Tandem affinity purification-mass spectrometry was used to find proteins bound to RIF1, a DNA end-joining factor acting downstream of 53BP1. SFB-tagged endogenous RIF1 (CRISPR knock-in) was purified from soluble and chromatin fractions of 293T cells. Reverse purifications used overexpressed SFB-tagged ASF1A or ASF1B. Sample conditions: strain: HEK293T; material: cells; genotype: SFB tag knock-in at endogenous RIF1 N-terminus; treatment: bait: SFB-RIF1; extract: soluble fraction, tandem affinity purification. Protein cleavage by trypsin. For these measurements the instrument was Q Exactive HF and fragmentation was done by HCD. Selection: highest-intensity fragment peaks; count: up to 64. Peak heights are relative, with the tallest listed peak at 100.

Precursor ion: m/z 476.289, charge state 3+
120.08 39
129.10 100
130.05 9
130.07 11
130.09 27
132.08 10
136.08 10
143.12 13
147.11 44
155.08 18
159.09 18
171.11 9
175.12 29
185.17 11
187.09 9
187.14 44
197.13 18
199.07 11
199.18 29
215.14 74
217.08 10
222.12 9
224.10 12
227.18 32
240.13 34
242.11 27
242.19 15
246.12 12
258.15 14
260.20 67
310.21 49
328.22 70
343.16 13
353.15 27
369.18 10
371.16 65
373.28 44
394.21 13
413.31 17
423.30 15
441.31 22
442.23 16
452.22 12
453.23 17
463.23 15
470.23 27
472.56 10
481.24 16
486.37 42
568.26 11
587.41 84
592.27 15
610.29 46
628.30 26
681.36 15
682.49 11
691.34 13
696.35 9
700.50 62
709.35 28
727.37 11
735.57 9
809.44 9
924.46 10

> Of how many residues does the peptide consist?
13 residues in total.

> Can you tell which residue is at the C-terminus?
K, that is, lysine.

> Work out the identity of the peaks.
147.11 = y1 +K, 260.20 = y2 +L, 373.28 = y3 +L, 187.14 = y3^2, 486.37 = y4 +L, 587.41 = y5 +T, 700.50 = y6 +L, 258.15 = b2 +EK, 628.30 = b6, 727.37 = b7 +V, 129.10 = y1-H2O, 130.09 = y1-NH3, 242.19 = y2-H2O, 682.49 = y6-H2O, 240.13 = b2-H2O, 394.21 = b4-H2O, 481.24 = b5-H2O, 610.29 = b6-H2O, 709.35 = b7-H2O, 924.46 = b9-NH3, 224.10 = PGS-H2O internal, 242.11 = PGS internal, 310.21 = LTL-H2O internal, 328.22 = LTL internal, 371.16 = PGSE internal, 441.31 = LTLL internal, 470.23 = PGSEV internal

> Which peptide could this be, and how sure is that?
1. EKPGSEVLTLLLK (confidence 99%)

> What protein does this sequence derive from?
Telomere-associated protein RIF1 (RIF1, Q5UIP0), residues 520 to 532.